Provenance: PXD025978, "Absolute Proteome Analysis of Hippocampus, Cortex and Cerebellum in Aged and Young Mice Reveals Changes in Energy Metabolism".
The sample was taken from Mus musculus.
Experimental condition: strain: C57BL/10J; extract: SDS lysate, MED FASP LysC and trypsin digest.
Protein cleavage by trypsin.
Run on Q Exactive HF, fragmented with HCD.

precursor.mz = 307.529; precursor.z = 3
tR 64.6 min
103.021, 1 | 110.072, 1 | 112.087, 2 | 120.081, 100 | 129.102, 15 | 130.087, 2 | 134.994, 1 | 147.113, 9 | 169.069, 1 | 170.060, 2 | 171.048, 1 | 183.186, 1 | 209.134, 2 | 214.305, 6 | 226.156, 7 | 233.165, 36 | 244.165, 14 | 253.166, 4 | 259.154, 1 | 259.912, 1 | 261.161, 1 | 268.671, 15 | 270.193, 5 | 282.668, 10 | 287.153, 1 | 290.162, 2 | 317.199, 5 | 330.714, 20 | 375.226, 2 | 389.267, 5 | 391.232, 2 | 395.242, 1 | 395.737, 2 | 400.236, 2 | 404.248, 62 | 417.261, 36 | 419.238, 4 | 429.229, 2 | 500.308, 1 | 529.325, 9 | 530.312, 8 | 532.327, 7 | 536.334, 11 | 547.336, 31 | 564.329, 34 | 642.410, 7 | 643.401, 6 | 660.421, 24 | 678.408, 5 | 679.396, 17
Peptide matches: {"IFIRFPK": "98%"}
Modified residues: none | Chemical formula: C47H73N11O8 | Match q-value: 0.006 | Precursor neutral mass: 919.565 Da | Stretches of unproven order: none
Ions assigned: 112.087 imm(R-NH3) | 120.081 imm(F) | 129.102 y1-H2O | 130.087 y1-NH3 | 147.113 y1 | 226.156 y2-H2O | 233.165 a2 | 244.165 y2 | 261.161 b2 | 270.193 int IR | 330.714 y5++ | 391.232 y3 | 395.737 y6-NH3++ | 404.248 y6++ | 417.261 int FIR | 529.325 y4-H2O | 530.312 y4-NH3 | 547.336 y4 | 564.329 int FIRF | 660.421 y5